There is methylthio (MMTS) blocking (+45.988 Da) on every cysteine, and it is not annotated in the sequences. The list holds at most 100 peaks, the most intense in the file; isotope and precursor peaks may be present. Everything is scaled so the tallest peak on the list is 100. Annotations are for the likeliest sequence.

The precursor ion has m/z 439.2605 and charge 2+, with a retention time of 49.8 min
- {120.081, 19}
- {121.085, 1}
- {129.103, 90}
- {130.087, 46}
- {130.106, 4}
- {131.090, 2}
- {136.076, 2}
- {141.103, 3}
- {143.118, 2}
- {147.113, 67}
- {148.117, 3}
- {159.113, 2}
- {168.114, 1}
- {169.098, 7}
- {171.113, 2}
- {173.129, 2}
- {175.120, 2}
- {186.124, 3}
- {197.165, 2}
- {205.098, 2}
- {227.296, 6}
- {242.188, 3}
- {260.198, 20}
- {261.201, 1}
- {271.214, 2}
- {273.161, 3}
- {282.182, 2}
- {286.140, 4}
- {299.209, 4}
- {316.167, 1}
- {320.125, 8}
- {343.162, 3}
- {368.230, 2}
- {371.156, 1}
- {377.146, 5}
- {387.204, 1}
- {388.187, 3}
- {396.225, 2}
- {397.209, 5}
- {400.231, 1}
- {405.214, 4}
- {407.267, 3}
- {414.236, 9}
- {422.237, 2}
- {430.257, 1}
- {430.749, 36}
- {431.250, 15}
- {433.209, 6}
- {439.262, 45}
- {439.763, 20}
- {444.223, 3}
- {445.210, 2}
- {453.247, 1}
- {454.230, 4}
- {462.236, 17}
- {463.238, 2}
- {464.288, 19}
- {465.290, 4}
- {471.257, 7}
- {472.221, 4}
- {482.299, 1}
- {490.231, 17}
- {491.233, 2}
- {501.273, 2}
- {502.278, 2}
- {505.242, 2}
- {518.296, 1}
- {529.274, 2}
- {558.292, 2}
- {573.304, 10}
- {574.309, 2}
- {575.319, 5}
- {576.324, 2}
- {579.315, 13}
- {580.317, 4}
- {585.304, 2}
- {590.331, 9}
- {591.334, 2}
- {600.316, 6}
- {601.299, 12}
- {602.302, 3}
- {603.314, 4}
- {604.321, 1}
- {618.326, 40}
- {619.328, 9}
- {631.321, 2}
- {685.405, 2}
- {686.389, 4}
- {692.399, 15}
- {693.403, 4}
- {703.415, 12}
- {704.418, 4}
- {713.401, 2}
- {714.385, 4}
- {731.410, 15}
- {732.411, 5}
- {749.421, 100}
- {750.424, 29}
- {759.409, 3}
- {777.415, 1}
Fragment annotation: y7 749.421, y1-H2O 129.103, y1 147.113, y1-NH3 130.087, parent++ 439.262, b6 618.326, parent-NH3++ 430.749, y7 isotope 750.424, y2 260.198, parent++ isotope 439.763, imm F 120.081, y4 464.288, y6 692.399, parent-NH3++ isotope 431.250, b7 731.410, y5 579.315, b6-NH3 601.299, a7 703.415, a6 590.331, b4 414.236, b6 isotope 619.328, internal DGF 320.125, b2-NH3 169.098, b5 471.257, b6-H2O 600.316, internal LDGF 433.209, b7 isotope 732.411, b4-NH3 397.209, b3 299.209, b7-NH3 714.385, y6 isotope 693.403, y1-H2O isotope 130.106, b5-NH3 454.230, y4 isotope 465.290, y5 isotope 580.317, a7 isotope 704.418, internal GLD 286.140, b2 186.124, internal GLDG 343.162, b6-NH3 isotope 602.302, y2-H2O 242.188, y1 isotope 148.117, y3 407.267, internal GF 205.098, b7-H2O 713.401, b4-H2O 396.225, b3-NH3 282.182, a6 isotope 591.334, a3 271.214, y1-NH3 isotope 131.090, internal GL 171.113, internal GL-CO 143.118, y2 isotope 261.201, b2-H2O 168.114, b5-H2O 453.247, parent-H2O++ 430.257, imm F isotope 121.085
Proposed sequence: KGLDGFIK
Match confidence: 99%
Matched intensity: 85%
Cleavages seen: 7 of 7
Neutral mass: 876.506 Da
Order taken from the database: none

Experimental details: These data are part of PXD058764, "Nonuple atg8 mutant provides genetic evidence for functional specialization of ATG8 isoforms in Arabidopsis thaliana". The sample analysed here came from Arabidopsis thaliana. Sample details: strain: Col-0; material: seedlings, 7-day-old; extract: streptavidin pull-down of biotinylated proteins, on-bead trypsin digest. For digestion, trypsin was used. Fragmentation by HCD; spectra measured on Orbitrap Exploris 480.